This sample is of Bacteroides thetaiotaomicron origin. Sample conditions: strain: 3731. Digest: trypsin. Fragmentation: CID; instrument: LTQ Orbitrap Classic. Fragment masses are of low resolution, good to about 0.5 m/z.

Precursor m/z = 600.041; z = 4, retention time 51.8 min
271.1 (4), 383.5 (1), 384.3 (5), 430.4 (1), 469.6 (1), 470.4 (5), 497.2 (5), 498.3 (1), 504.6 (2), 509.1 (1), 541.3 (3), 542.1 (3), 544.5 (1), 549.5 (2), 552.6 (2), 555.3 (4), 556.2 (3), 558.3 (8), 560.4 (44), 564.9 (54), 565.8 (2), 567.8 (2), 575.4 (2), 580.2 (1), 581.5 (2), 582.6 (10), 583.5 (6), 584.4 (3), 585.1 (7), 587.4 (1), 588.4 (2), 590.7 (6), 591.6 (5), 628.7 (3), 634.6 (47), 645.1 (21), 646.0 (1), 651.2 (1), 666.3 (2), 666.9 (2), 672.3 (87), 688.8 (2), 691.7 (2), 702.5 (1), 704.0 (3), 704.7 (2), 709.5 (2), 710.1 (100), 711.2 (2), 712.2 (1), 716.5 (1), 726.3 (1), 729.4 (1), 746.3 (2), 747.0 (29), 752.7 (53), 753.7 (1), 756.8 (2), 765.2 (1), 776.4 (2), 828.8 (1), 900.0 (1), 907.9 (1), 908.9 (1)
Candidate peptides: {"AAQLLNDM(ox)HVPFEM(ox)NALSAHR": "98%"}
Modifications: oxidation on M8 and oxidation on M14
Calculated mass: 2396.1365 Da
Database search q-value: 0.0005
Species: Bacteroides thetaiotaomicron
Neutral mass: 2396.135 Da
Peaks accounted for: 271.1 is b3, 384.3 is b4, 470.4 is y4, 497.2 is b5, 498.3 is b5 M+1, 555.3 is b10(2+), 558.3 is y14(3+), 634.6 is y16(3+), 645.1 is y11(2+), 672.3 is y17(3+), 710.1 is y18(3+), 752.7 is y19(3+)